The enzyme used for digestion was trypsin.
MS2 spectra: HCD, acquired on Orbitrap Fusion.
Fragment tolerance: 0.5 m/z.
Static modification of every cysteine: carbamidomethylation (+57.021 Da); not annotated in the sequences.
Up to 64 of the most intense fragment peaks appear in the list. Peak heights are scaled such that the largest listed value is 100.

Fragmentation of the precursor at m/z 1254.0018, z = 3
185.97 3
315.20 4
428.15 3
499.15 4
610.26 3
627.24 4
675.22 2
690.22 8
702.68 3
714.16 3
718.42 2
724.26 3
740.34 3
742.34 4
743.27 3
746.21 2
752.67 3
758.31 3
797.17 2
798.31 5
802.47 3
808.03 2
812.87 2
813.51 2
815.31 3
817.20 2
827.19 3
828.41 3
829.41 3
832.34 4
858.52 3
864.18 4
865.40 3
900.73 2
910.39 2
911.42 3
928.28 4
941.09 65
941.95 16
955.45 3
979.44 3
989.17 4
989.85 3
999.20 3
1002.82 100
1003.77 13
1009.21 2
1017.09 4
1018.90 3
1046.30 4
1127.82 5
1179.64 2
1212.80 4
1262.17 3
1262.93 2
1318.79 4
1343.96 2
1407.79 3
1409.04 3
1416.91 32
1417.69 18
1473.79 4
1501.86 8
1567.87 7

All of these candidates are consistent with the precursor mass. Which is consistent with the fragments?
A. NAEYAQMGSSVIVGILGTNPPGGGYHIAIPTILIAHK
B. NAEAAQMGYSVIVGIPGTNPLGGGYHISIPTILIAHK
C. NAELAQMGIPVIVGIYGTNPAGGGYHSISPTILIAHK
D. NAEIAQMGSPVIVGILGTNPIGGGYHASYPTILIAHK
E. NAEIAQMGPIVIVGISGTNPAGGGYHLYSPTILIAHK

Pick C, NAELAQMGIPVIVGIYGTNPAGGGYHSISPTILIAHK. The b and y ions that match come to 7 for A, 3 for B, 22 for C, 10 for D and 15 for E.

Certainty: 99%
Ion assignments: 1416.91 is y28++; 1501.86 is y30++; 798.31 is b8-NH3; 499.15 is b5; 928.28 is b9; 1212.80 is y24++; 627.24 is b6; 185.97 is b2; 428.15 is b4; 815.31 is b8; 1262.17 is y25++; 979.44 is y9; 758.31 is b7; 911.42 is b9-NH3; 1179.64 is y11